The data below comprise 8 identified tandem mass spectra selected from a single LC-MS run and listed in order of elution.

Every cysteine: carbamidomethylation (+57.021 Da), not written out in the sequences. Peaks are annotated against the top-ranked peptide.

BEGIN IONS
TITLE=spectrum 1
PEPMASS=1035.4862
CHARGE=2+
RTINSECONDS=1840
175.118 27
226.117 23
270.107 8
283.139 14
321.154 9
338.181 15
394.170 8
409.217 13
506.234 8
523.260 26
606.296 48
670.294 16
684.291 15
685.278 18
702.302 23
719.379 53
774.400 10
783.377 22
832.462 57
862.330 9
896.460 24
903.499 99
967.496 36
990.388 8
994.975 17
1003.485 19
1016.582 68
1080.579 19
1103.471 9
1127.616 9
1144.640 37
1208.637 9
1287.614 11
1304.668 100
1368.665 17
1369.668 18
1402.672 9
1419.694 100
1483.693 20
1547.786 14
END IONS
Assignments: 175.118 [y1], 338.181 [y2], 409.217 [y3], 523.260 [y4], 670.294 [y5], 783.377 [y6], 896.460 [y7], 967.496 [y8], 1080.579 [y9], 1208.637 [y10], 1368.665 [y11], 1483.693 [y12], 702.302 [b7], 862.330 [b8], 990.388 [b9], 1103.471 [b10], 321.154 [y2-NH3], 506.234 [y4-NH3], 606.296 [y5-CH4SO], 719.379 [y6-CH4SO], 832.462 [y7-CH4SO], 903.499 [y8-CH4SO], 1016.582 [y9-CH4SO], 1144.640 [y10-CH4SO], 1304.668 [y11-CH4SO], 1419.694 [y12-CH4SO], 1547.786 [y13-CH4SO], 270.107 [b3-H2O], 684.291 [b7-H2O], 685.278 [b7-NH3], 1003.485 [p-CH4SO++], 1369.668 [y11 iso1]
Peptide call: ASEGNKDCQLALLM(ox)NAYR
Posterior probability: 0.99
PTMs: oxidation on M14; Organism: Flavobacterium johnsoniae; Residues the ladder does not order: A1-K6

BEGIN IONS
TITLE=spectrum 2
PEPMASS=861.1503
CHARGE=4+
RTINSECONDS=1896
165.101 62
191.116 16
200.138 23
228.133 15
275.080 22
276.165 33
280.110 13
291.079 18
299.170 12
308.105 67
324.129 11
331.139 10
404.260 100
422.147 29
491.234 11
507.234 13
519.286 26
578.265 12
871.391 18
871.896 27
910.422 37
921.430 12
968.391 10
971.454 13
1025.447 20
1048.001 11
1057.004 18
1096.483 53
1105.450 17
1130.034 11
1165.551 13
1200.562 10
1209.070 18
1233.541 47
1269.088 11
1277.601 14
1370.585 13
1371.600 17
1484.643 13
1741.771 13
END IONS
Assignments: 404.260 [y3], 519.286 [y4], 910.422 [y7], 1096.483 [y9], 1233.541 [y10], 1370.585 [y11], 1484.643 [y12], 1741.771 [y15], 871.391 [y15++], 971.454 [y17++], 1130.034 [y20++], 1165.551 [y21++], 1277.601 [y23++], 308.105 [b2], 422.147 [b3], 1025.447 [b9], 1209.070 [b23++], 1048.001 [y19-NH3++], 1269.088 [y23-NH3++], 1200.562 [b23-NH3++], 280.110 [a2], 200.138 [int. NI-CO], 228.133 [int. NI], 275.080 [int. CN], 299.170 [int. NIA], 324.129 [int. HAD], 871.896 [y15++ iso1], 1371.600 [y11 iso1]
Peptide call: FCNIANPAHSAFGLTVGSINHHADFEDDTRK
Posterior probability: 0.99
PTMs: only the fixed ones; Organism: Flavobacterium johnsoniae; Residues the ladder does not order: F1-C2, I4-A8, F12-L14, T15-V16, G17-I19, F25-D27, T29-K31

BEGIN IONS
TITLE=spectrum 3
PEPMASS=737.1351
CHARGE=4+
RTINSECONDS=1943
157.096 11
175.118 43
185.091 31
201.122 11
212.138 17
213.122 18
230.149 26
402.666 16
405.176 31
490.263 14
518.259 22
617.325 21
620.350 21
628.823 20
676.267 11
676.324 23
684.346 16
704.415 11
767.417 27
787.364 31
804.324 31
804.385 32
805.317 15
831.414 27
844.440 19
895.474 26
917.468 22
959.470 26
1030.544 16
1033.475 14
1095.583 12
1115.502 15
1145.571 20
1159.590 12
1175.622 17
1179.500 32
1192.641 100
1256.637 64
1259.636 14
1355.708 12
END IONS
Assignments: 175.118 [y1], 684.346 [y5], 831.414 [y6], 959.470 [y7], 1159.590 [y9], 1256.637 [y10], 628.823 [y10++], 1355.708 [y11], 490.263 [y12+++], 230.149 [b2], 620.350 [y5-CH4SO], 767.417 [y6-CH4SO], 895.474 [y7-CH4SO], 1095.583 [y9-CH4SO], 1192.641 [y10-CH4SO], 212.138 [b2-H2O], 213.122 [b2-NH3], 405.176 [int. PSYG], 518.259 [int. PSYGI], 617.325 [int. PSYGIV]
Peptide call: TKPSYGIVATEDKSIVPSIQFAM(ox)YKR
Posterior probability: 0.90
PTMs: oxidation on M23; Organism: Flavobacterium johnsoniae; Residues the ladder does not order: T1-K2, P3-S14, S18-I19, A22-K25
Probable co-eluting peptide: M(ox)QRDEQIFDLIQEEKDR/3 at m/z 737.02, with 676.267 [b5], 676.324 [y5], 804.324 [b6], 804.385 [y6], 917.468 [y7], 1030.544 [y8], 1145.571 [y9], 1179.500 [b9]

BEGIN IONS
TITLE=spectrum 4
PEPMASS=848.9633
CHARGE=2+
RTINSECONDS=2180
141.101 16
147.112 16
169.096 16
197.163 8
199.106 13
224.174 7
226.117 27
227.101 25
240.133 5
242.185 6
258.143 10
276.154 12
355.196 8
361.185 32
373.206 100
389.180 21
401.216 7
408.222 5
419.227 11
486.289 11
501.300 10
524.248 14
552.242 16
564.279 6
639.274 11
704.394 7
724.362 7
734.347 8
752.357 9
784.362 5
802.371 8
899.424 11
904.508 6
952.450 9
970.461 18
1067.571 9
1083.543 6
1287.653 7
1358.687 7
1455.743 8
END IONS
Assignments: 147.112 [y1], 276.154 [y2], 373.206 [y3], 486.289 [y4], 704.394 [y6], 904.508 [y8], 1067.571 [y9], 1287.653 [y11], 1358.687 [y12], 1455.743 [y13], 242.185 [b2], 258.143 [y2-H2O], 355.196 [y3-H2O], 224.174 [b2-H2O], 226.117 [int. PAG], 389.180 [int. PAGY], 419.227 [int. SLFA], 552.242 [int. PAGYY], 639.274 [int. PAGYYS]
Peptide call: KIPAGYYSLFAIPEK
Posterior probability: 0.99
PTMs: none; Organism: Flavobacterium johnsoniae; Residues the ladder does not order: K1-I2, G5-Y6, S8-L9, F10-A11

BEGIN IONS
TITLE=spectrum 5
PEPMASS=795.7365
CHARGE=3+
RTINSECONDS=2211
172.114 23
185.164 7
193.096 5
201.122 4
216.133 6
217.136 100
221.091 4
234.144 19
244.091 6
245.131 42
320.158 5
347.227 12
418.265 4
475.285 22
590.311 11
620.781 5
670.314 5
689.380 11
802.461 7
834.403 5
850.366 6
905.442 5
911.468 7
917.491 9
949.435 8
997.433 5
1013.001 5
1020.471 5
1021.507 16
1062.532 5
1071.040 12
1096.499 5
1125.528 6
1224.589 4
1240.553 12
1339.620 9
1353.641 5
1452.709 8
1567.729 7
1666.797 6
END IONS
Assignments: 234.144 [y2], 347.227 [y3], 418.265 [y4], 475.285 [y5], 590.311 [y6], 689.380 [y7], 802.461 [y8], 917.491 [y9], 911.468 [y17++], 1021.507 [y19++], 1071.040 [y20++], 245.131 [b2], 216.133 [y2-H2O], 201.122 [y4-NH3++], 1013.001 [y19-NH3++], 1062.532 [y20-NH3++], 217.136 [a2], 193.096 [int. GY-CO], 221.091 [int. GY], 244.091 [int. DGA], 320.158 [int. VGY]
Peptide call: MLVGYASGREEFKDIVDGALSK
Posterior probability: 0.99
PTMs: none; Organism: Flavobacterium johnsoniae; Residues the ladder does not order: M1-L2, G4-Y5, A6-K13, S21-K22

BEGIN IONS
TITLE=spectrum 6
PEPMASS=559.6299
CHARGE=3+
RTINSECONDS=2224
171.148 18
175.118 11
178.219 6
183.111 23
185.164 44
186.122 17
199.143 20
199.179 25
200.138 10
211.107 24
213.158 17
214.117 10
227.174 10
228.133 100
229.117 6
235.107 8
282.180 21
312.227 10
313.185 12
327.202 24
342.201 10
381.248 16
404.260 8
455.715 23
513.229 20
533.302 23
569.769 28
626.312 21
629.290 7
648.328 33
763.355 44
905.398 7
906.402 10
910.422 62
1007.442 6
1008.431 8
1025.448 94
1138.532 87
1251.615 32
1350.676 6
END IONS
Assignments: 175.118 [y1], 404.260 [y3], 533.302 [y4], 648.328 [y5], 763.355 [y6], 910.422 [y7], 455.715 [y7++], 1025.448 [y8], 513.229 [y8++], 1138.532 [y9], 569.769 [y9++], 1251.615 [y10], 626.312 [y10++], 1350.676 [y11], 228.133 [b2], 327.202 [b3], 1007.442 [y8-H2O], 1008.431 [y8-NH3], 211.107 [b2-NH3], 200.138 [a2], 171.148 [int. VV-CO], 185.164 [int. VI-CO], 186.122 [int. NV-CO], 199.143 [int. VV], 199.179 [int. IL-CO], 213.158 [int. VI], 214.117 [int. NV], 227.174 [int. IL], 229.117 [int. LD], 312.227 [int. VVI], 313.185 [int. NVV], 342.201 [int. ILD]
Peptide call: LNVVILDFDDEKTR
Posterior probability: 0.99
PTMs: none; Organism: Flavobacterium johnsoniae; Residues the ladder does not order: L1-N2, K12-T13

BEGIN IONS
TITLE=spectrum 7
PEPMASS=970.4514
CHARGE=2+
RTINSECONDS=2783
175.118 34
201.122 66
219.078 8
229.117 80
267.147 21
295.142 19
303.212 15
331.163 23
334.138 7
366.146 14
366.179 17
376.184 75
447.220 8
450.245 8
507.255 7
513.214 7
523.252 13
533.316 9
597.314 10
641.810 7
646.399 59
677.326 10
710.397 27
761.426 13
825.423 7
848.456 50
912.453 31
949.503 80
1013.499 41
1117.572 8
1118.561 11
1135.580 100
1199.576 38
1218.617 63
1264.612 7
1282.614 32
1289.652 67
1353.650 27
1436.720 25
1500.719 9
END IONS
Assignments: 175.118 [y1], 303.212 [y2], 450.245 [y3], 597.314 [y4], 710.397 [y5], 825.423 [y6], 912.453 [y7], 1013.499 [y8], 507.255 [y8++], 1199.576 [y9], 229.117 [b2], 376.184 [b3], 523.252 [b4], 533.316 [y4-CH4SO], 646.399 [y5-CH4SO], 761.426 [y6-CH4SO], 848.456 [y7-CH4SO], 949.503 [y8-CH4SO], 1135.580 [y9-CH4SO], 1282.614 [y10-CH4SO], 1353.650 [y11-CH4SO], 1500.719 [y12-CH4SO], 677.326 [b6-CH4SO], 201.122 [a2], 366.146 [int. FAM(ox)], 366.179 [int. FFA], 513.214 [int. FFAM(ox)]
Peptide call: DLFFAM(ox)WTSDLFM(ox)KR
Posterior probability: 0.99
PTMs: oxidation on M6 and oxidation on M13; Organism: Flavobacterium johnsoniae; Residues the ladder does not order: D1-L2, A5-M6

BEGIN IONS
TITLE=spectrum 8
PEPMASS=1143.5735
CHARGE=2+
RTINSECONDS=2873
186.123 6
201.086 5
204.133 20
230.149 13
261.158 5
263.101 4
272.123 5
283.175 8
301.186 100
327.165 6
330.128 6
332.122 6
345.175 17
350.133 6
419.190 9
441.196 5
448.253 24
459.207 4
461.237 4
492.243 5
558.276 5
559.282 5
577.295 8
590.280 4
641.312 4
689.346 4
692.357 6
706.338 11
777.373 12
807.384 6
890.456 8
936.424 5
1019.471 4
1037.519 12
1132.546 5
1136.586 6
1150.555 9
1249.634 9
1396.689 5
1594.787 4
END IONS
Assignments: 204.133 [y2], 301.186 [y3], 448.253 [y4], 577.295 [y5], 706.338 [y6], 777.373 [y7], 890.456 [y8], 1037.519 [y9], 1136.586 [y10], 1594.787 [y14], 230.149 [b2], 345.175 [b3], 492.243 [b4], 692.357 [b6], 807.384 [b7], 936.424 [b8], 1150.555 [b10], 1249.634 [b11], 1396.689 [b12], 186.123 [y2-H2O], 283.175 [y3-H2O], 559.282 [y5-H2O], 327.165 [b3-H2O], 1019.471 [b9-H2O], 1132.546 [b10-H2O], 201.086 [int. AE], 261.158 [int. FL], 263.101 [int. DF], 330.128 [int. AEE], 332.122 [int. DFS-H2O], 350.133 [int. DFS], 459.207 [int. LDET], 461.237 [int. FLAE]
Peptide call: TKDFSLDETLVFLAEEFPGK
Posterior probability: 0.99
PTMs: none; Organism: Flavobacterium johnsoniae; Residues the ladder does not order: T1-K2, S5-L6, T9-L10, G19-K20

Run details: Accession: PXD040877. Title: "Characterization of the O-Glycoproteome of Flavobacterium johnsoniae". Biological source: Flavobacterium johnsoniae UW101. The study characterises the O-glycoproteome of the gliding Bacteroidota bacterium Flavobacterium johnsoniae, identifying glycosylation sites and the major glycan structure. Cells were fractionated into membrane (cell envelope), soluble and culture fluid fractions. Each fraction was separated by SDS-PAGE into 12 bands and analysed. The sample: strain: UW101; material: soluble fraction; extract: SDS-PAGE gel bands, trypsin digest. Peptides were generated by digestion with trypsin. The peptides were measured on Orbitrap Fusion Lumos.